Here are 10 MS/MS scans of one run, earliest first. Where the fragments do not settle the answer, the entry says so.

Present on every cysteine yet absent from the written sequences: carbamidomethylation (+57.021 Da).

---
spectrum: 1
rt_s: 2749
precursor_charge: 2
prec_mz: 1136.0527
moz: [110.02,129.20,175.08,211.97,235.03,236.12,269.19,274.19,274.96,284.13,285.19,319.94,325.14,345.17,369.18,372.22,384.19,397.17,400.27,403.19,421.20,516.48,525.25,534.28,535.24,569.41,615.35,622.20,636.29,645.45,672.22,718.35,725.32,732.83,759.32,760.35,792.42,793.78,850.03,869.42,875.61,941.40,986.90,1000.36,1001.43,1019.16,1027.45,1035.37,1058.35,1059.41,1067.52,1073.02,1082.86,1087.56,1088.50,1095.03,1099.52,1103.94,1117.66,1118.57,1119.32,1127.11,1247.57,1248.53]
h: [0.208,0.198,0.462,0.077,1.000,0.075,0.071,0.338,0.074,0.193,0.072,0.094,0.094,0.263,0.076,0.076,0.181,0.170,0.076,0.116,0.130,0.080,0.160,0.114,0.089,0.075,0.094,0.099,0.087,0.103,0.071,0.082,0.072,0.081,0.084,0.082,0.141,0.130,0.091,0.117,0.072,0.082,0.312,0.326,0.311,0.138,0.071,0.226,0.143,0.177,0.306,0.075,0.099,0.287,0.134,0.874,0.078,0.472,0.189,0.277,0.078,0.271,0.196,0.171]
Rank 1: HPGELKDM(ox)VCSPGGTTIEAVR selected as M+1
ID confidence: very high
Neutral mass: 2270.091 Da (M+1 peak)
Fragment ions: y1 = 175.08, b2 = 235.03, y2 = 274.19, y3 = 345.17, b4-H2O = 403.19, b4 = 421.20, b5 = 534.28, y5-H2O = 569.41, b7-H2O = 759.32, y16(2+) = 869.42, y10 = 1000.36, y20(2+) = 1067.52, y11 = 1087.56, y11 isotope = 1088.50, y12 = 1247.57, y12 isotope = 1248.53

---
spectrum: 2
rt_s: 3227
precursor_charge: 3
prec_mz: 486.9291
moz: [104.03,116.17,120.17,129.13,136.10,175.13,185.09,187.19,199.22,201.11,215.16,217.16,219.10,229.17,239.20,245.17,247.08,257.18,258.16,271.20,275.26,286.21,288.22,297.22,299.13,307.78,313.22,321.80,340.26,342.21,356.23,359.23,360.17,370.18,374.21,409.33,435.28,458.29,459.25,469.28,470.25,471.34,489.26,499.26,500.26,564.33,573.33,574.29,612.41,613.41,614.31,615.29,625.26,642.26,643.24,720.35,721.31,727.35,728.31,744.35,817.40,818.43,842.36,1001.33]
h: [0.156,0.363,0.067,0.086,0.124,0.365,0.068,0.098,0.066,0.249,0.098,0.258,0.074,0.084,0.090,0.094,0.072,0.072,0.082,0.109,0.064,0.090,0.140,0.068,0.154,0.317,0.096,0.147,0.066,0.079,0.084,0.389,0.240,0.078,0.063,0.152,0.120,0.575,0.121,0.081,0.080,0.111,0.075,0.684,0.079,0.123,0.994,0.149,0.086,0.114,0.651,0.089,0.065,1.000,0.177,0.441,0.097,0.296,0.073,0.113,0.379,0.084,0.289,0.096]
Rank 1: VRENE(me)PFDVALR
ID confidence: moderate
Alternatives: VRE(me)NEPFDVALR (very low)
Neutral mass: 1457.765 Da
Fragment ions, assuming the first: Imm-F = 120.17, y1 = 175.13, b2-NH3 = 239.20, y2-NH3 = 271.20, y2 = 288.22, b5(2+) = 321.80, y3-NH3 = 342.21, y3 = 359.23, b6(2+) = 370.18, y7(2+) = 409.33, y4 = 458.29, y4 isotope = 459.25, b4 = 499.26, b4 isotope = 500.26, y5 = 573.33, y5 isotope = 574.29, a5 = 614.31, b5-NH3 = 625.26, b5 = 642.26, b5 isotope = 643.24, y6 = 720.35, y6 isotope = 721.31, y7 = 817.40, y7 isotope = 818.43, b8 = 1001.33

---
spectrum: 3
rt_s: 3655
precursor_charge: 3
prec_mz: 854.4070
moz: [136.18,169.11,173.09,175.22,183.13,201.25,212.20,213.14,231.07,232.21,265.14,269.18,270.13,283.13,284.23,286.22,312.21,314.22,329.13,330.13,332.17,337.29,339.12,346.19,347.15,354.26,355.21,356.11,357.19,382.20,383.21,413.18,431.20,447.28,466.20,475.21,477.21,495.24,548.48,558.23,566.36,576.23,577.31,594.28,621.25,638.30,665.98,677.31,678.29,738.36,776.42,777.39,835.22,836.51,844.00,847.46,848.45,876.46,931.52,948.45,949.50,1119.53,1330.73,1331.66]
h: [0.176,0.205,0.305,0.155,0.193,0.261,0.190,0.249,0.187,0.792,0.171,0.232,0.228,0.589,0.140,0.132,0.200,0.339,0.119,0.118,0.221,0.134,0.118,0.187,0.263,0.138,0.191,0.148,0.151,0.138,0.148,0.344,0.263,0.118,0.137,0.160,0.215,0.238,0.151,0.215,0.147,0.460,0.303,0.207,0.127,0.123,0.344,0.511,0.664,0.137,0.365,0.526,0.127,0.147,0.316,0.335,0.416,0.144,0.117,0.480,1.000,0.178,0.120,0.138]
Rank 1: VTETYPANPNGSPNGITAVTTEN(deam)GR
ID confidence: low
Alternatives: VTETYPANPNGSPN(deam)GITAVTTENGR (very low)
Neutral mass: 2560.199 Da
Fragment ions, assuming the first: Imm-Y = 136.18, a2 = 173.09, y1 = 175.22, b2-H2O = 183.13, b2 = 201.25, y2 = 232.21, b3-H2O = 312.21, y3-H2O = 329.13, y3 = 347.15, b4-H2O = 413.18, b4 = 431.20, a5 = 566.36, b5-H2O = 576.23, y5 = 577.31, b5 = 594.28, y13(2+) = 665.98, y6 = 678.29, y7 = 777.39, y8 = 848.45, b8 = 876.46, y9-H2O = 931.52, y9 = 949.50, y11 = 1119.53, y13 = 1330.73

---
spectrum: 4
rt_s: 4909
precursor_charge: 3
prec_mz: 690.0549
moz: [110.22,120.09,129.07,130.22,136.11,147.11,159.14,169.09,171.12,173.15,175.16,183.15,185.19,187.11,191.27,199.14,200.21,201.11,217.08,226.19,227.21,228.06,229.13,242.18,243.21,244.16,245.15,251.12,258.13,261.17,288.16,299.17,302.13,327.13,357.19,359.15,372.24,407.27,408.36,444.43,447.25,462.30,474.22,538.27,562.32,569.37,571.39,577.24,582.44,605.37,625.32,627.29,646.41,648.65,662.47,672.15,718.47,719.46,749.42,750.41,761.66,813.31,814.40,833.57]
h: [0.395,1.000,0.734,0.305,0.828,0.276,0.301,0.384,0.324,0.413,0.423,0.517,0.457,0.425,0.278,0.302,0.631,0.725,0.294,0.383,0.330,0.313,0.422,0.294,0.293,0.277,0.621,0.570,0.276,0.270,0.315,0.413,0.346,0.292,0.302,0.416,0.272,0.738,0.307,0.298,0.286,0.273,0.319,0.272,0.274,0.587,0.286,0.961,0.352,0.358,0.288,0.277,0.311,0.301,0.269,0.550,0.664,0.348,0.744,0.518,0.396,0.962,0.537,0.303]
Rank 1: IQLHILPPTQIPM(ox)PEAPR selected as M+1
ID confidence: very high
Neutral mass: 2067.143 Da (M+1 peak)
Fragment ions: Imm-H = 110.22, y1 = 175.16, b2 = 242.18, a3 = 327.13, b10-H2O(2+) = 562.32, y5 = 569.37, b10(2+) = 571.39, b5 = 605.37, y11(2+) = 627.29, b6 = 718.47, b6 isotope = 719.46, y7 = 813.31, y7 isotope = 814.40

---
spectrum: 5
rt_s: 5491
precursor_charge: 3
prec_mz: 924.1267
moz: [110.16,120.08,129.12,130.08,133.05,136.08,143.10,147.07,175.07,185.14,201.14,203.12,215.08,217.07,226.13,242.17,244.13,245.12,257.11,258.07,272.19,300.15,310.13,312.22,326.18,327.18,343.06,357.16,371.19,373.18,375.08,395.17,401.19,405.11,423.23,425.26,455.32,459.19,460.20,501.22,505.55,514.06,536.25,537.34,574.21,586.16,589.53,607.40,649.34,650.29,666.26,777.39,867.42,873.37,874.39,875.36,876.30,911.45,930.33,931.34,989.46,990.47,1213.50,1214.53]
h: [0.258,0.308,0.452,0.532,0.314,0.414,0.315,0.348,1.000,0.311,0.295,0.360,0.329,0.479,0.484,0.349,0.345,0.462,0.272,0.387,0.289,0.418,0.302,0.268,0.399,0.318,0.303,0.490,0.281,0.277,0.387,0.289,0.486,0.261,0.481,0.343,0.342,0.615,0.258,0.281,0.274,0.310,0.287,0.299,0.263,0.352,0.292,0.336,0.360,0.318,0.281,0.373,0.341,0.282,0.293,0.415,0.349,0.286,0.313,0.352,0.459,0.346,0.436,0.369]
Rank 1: MAGDPPDILIQPFCPQISTLDFHR selected as M+2
ID confidence: high
Neutral mass: 2769.358 Da (M+2 peak)
Fragment ions: Imm-H = 110.16, Imm-F = 120.08, y1 = 175.07, b2 = 203.12, y2 = 312.22, b4 = 375.08, y6(2+) = 395.17, y3 = 459.19, y3 isotope = 460.20, y4 = 574.21, y10(2+) = 607.40, b7-H2O = 666.26, y14(2+) = 873.37, y7 = 875.36, y15(2+) = 930.33, y10 = 1213.50, y10 isotope = 1214.53

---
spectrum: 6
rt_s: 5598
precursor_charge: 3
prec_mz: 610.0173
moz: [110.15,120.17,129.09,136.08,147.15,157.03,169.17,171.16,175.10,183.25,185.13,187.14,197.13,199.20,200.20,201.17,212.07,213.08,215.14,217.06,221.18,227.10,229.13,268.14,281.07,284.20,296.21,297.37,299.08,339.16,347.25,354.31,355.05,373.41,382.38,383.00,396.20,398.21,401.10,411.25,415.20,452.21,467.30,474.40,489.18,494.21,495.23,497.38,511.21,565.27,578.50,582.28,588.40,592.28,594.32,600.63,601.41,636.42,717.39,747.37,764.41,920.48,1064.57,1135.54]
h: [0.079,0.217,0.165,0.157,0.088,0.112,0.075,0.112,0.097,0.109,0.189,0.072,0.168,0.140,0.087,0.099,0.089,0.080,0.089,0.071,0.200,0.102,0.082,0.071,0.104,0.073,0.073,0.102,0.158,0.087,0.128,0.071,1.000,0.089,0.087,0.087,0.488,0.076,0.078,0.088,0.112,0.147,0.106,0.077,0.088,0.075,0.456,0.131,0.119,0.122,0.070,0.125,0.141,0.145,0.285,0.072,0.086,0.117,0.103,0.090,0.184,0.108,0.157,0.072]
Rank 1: (+26)-LGAAGVVVAGSGVQAIFGTK
ID confidence: high
Neutral mass: 1827.030 Da
Fragment ions: Imm-F = 120.17, y1-H2O = 129.09, y1 = 147.15, a2 = 169.17, b2 = 197.13, b3 = 268.14, b4 = 339.16, b5 = 396.20, b10(2+) = 411.25, y4 = 452.21, a6 = 467.30, b12-H2O(2+) = 474.40, b6 = 495.23, y5 = 565.27, b7 = 594.32, y6 = 636.42, y15(2+) = 717.39, y7-NH3 or b9-NH3 = 747.37, y7 or b9 = 764.41, y9 = 920.48, y11 or b13 = 1064.57, y12 = 1135.54

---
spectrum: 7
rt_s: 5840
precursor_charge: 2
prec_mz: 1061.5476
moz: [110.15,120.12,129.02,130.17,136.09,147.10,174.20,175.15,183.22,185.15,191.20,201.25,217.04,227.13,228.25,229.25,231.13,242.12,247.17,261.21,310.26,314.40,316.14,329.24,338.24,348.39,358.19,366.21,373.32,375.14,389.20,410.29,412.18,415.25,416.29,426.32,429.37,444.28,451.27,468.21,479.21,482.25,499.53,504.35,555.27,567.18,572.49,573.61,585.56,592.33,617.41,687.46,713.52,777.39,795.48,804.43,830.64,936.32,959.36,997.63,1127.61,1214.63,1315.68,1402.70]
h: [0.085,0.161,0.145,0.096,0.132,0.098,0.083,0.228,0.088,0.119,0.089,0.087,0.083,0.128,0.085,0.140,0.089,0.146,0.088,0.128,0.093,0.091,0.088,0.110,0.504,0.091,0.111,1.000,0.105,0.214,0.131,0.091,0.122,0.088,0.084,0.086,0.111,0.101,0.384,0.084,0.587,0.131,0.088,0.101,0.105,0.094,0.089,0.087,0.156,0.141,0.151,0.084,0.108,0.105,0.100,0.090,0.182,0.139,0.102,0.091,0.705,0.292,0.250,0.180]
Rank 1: W(diox)FILQSTSPAENVLETVR
ID confidence: high
Neutral mass: 2121.081 Da
Fragment ions: Imm-F = 120.12, y1 = 175.15, a1 = 191.20, a2 = 338.24, y3-NH3 = 358.19, b2 = 366.21, y3 = 375.14, a3 = 451.27, b3 = 479.21, y4 = 504.35, b4 = 592.33, y5 = 617.41, y10 = 1127.61, y11 = 1214.63, y12 = 1315.68, y13 = 1402.70

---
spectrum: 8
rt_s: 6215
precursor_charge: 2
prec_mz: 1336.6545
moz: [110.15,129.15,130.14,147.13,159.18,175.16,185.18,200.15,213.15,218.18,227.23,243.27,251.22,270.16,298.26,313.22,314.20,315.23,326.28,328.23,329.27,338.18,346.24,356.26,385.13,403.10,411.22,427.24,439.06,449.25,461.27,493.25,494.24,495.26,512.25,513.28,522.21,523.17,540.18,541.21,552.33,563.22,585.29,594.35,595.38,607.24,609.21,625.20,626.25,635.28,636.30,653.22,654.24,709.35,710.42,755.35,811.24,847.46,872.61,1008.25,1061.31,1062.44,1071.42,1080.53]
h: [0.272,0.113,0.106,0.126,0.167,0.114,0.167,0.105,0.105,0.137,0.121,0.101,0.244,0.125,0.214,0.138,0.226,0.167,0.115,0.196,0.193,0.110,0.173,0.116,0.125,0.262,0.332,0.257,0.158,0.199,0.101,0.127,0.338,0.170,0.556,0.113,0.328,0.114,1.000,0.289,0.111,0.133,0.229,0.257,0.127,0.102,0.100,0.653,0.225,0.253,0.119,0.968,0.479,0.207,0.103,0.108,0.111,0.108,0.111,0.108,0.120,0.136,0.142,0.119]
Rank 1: ELCHLPDLTPESAAEWLDTFQAK selected as M+1
ID confidence: high
Neutral mass: 2671.294 Da (M+1 peak)
Fragment ions: Imm-H = 110.15, y1-H2O = 129.15, y1 = 147.13, Imm-W = 159.18, y2-H2O = 200.15, y2 = 218.18, y3-H2O = 328.23, y3 = 346.24, b3-H2O = 385.13, b3 = 403.10, y4 = 493.25, a4 = 512.25, b4-H2O = 522.21, b4-H2O isotope = 523.17, b4 = 540.18, b4 isotope = 541.21, y5 = 594.35, y5 isotope = 595.38, a5 = 625.20, b5-H2O = 635.28, b5-H2O isotope = 636.30, b5 = 653.22, b5 isotope = 654.24, y6 = 709.35, y6 isotope = 710.42, y15(2+) or b7-H2O = 847.46

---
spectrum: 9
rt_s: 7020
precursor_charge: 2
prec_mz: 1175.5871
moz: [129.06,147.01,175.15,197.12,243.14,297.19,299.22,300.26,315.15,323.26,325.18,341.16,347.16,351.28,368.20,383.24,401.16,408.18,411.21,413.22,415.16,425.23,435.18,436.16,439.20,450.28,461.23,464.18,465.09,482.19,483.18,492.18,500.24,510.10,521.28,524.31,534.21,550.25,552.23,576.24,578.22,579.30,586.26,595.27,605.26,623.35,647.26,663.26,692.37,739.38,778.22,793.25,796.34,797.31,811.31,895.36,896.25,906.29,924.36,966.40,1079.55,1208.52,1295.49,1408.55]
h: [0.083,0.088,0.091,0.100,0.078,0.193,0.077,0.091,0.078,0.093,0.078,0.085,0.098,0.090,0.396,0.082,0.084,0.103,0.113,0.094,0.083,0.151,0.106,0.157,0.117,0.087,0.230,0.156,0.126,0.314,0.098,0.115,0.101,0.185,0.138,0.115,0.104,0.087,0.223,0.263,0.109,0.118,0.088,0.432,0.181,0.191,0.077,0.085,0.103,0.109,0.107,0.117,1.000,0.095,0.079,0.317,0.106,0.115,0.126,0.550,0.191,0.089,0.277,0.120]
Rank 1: no peptide assigned
Neutral mass: 2349.160 Da

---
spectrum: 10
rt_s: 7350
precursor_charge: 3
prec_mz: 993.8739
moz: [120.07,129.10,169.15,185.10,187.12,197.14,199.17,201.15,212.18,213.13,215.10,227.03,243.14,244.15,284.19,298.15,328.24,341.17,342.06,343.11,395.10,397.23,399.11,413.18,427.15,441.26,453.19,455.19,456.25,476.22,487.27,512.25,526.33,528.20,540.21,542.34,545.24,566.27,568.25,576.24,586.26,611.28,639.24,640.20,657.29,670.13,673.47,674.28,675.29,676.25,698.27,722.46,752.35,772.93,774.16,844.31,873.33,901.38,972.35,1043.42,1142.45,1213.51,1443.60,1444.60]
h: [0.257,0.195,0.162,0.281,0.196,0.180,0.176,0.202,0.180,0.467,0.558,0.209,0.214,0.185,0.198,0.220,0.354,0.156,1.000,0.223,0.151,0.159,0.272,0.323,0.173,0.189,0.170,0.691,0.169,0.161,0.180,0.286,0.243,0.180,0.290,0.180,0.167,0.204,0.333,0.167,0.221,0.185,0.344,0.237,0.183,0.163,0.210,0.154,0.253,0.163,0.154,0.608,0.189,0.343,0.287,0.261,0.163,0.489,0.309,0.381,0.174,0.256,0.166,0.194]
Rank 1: ELPDELLALVDIITPNETEAEKLTGVR selected as M+1
ID confidence: high
Neutral mass: 2978.600 Da (M+1 peak)
Fragment ions: a2 = 215.10, b2 = 243.14, b4 = 455.19, b4 isotope = 456.25, y5 = 545.24, b5-H2O = 566.27, y6 = 673.47, y13(2+) = 722.46, y14(2+) = 772.93, y8 = 873.33, y13 = 1443.60

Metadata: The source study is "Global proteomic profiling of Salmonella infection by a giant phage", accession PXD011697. The sample was taken from Salmonella phage SPN3US. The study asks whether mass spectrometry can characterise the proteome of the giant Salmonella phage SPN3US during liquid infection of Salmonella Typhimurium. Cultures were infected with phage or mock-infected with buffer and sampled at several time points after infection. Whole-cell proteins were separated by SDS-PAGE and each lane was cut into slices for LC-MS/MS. For digestion, trypsin was used. These spectra were measured on Orbitrap Fusion Lumos. Fragments were measured at unit resolution, so match them within 0.5 m/z.